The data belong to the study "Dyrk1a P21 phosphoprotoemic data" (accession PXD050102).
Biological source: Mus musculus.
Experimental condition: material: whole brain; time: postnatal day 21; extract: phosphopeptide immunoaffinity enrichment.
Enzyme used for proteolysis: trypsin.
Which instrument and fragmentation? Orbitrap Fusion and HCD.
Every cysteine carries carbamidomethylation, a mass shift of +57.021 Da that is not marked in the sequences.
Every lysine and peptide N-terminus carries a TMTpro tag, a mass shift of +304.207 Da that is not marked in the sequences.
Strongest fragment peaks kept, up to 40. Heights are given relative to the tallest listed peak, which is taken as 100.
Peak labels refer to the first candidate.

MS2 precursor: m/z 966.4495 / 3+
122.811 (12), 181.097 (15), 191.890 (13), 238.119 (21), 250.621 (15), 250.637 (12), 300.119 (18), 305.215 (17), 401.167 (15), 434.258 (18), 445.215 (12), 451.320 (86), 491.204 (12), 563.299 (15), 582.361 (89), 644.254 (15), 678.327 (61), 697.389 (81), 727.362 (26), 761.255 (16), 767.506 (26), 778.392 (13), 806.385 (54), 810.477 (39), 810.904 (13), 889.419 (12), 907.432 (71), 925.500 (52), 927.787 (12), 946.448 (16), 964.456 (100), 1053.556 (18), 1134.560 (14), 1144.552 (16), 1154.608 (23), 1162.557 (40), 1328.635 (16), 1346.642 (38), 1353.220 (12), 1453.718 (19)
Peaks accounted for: y1 +K (451.32); y2 +M (582.36); y3 +D (697.39); y4 +L (810.48); y5 +D (925.50); y6 +Q (1053.56); y7 +T (1154.61); y10 +PSD (1453.72); y10(2+) (727.36); b1 +E (434.26); b2 +E (563.30); b3 +N[Deamidated] (678.33); b4 +Q (806.39); b5-H3PO4 (889.42); b6-H3PO4 (946.45); b8-H3PO4 (1144.55); b10-H3PO4 (1346.64); a4 (778.39); int. PSD (300.12); int. TPSD (401.17); int. PSDTQD (644.25); tag ion (305.22)
Ranking:
* EEN[Deamidated]QT[Phospho]GPTTTPSDTQDLDMK [90%]
PTMs: deamidation on N3 and phosphorylation on T5
Molecular formula: C104[13C]14H192N25[15N]4O50PS
Theoretical neutral mass: 2896.3182 Da
Error: +2.9 ppm
From protein: Paralemmin-1 (Palm, Q9Z0P4)
Residues: 354-373
Organism: Mus musculus